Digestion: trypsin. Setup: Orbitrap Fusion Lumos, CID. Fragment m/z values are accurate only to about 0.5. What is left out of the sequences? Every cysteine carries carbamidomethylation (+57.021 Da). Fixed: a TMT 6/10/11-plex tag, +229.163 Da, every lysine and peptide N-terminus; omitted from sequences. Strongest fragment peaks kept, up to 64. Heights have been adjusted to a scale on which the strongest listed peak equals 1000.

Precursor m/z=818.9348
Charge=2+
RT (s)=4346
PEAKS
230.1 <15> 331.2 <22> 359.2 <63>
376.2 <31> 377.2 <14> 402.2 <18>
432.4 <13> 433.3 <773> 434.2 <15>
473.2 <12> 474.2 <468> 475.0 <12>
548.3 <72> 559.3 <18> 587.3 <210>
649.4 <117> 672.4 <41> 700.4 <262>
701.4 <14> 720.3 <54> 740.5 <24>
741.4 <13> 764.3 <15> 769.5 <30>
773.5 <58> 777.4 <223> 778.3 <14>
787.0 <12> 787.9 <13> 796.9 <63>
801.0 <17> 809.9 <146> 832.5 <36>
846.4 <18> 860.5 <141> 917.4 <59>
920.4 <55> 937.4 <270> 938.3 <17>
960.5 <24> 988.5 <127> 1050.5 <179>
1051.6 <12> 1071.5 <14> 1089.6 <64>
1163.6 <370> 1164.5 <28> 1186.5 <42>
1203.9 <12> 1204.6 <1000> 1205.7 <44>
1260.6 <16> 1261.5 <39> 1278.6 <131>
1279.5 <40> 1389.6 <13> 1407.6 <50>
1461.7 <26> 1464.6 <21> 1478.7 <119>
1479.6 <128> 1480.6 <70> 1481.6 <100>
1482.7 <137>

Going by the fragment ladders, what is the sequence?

The precursor appears at m/z 818.9348 with charge 2+; its neutral mass is 1635.855 Da.

The y ladder begins at 19.018 (water plus a proton) and is read from the C-terminus:
y1 376.2: +357.2 = K(+229.16)
y2 433.3: +57.1 = G
y3 548.3: +115.0 = D
y4 649.4: +101.1 = T
y5 720.3: +70.9 = A
y6 777.4: +57.1 = G
y7 937.4: +160.0 = C(+57.02)
y8 1050.5: +113.1 = L/I
y9 1163.6: +113.1 = L/I
y10 1278.6: +115.0 = D
What is left from the last y ion to MH+: 358.3 = E with the terminal +229.16

b ions in order from the N-terminus, measured from a proton (1.007):
b1 359.2: +358.2 = E with the terminal +229.16
b2 474.2: +115.0 = D
b3 587.3: +113.1 = L/I
b4 700.4: +113.1 = L/I
b5 860.5: +160.1 = C(+57.02)
b6 917.4: +56.9 = G
b7 988.5: +71.1 = A
b8 1089.6: +101.1 = T
b9 1204.6: +115.0 = D
b10 1261.5: +56.9 = G
The gap from the last b ion to the whole peptide (MH+, less water) is 357.4, which corresponds to K(+229.16)

The matching peptide is EDLLCGATDGK; 1635.854 Da is its calculated mass. The masses do not tell L from I, so that choice is not read from the ladders.

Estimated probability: 99%
Peak annotations: {"376.2": "y1 +K", "433.3": "y2 +G", "548.3": "y3 +D", "649.4": "y4 +T", "720.3": "y5 +A", "777.4": "y6 +G", "937.4": "y7 +C", "1050.5": "y8 +L", "1163.6": "y9 +L", "1278.6": "y10 +D", "359.2": "b1 +E", "474.2": "b2 +D", "587.3": "b3 +L", "700.4": "b4 +L", "860.5": "b5 +C", "917.4": "b6 +G", "988.5": "b7 +A", "1089.6": "b8 +T", "1204.6": "b9 +D", "1261.5": "b10 +G", "920.4": "y7-NH3", "1260.6": "y10-H2O", "1071.5": "b8-H2O", "1186.5": "b9-H2O", "331.2": "a1", "559.3": "a3", "672.4": "a4", "832.5": "a5", "960.5": "a7", "809.9": "parent-H2O²⁺", "434.2": "y2 iso1", "701.4": "b4 iso1", "778.3": "y6 iso1", "938.3": "y7 iso1", "1051.6": "y8 iso1", "1164.5": "y9 iso1", "1205.7": "b9 iso1", "1279.5": "y10 iso1"}